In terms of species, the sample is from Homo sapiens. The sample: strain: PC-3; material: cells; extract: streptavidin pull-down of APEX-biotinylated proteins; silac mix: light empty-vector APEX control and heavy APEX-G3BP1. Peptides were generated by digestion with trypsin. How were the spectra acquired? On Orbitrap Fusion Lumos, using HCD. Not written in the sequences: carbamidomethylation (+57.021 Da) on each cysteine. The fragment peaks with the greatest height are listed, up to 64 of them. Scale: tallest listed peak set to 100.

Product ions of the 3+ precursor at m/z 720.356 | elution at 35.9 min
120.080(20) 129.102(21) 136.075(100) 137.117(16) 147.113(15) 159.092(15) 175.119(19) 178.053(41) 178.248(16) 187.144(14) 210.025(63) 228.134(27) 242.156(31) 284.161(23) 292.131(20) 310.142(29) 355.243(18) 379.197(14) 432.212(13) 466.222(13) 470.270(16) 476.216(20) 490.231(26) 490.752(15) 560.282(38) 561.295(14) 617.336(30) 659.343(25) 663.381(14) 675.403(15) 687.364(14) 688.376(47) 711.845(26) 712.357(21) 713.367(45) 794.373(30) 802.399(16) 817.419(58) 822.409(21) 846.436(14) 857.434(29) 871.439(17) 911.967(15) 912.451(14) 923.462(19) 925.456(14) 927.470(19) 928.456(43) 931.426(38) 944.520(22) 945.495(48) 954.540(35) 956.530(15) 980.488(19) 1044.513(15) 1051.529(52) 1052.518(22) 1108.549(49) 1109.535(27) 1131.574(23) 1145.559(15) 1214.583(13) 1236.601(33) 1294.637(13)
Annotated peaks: Y immonium 136.08, y7 817.42, b10 1051.53, y9 1108.55, y8 945.50, y6 688.38, y8-NH3 928.46, y11 1236.60, y2 242.16, y5 617.34, internal-QEAF 476.22, internal-GAY 292.13, F immonium 120.08, b9 980.49, y8-H2O 927.47, b8 923.46, y3 355.24, y1-H2O 137.12, y4 470.27, b9²⁺ 490.75, b11 1214.58
Candidate: K[Label:13C(6)15N(2)]QTIDNSQGAYQEAFDISK[Label:13C(6)15N(2)], 99%
Mods: a heavy SILAC label on K1 and a heavy SILAC label on K19 | Formula: C80[13C]12H143N21[15N]4O34 | Matched intensity: 42% | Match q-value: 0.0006 | Protein's organism: Homo sapiens | Measured neutral mass: 2158.046 Da | Order taken from the database: K1-Q8, S18-K19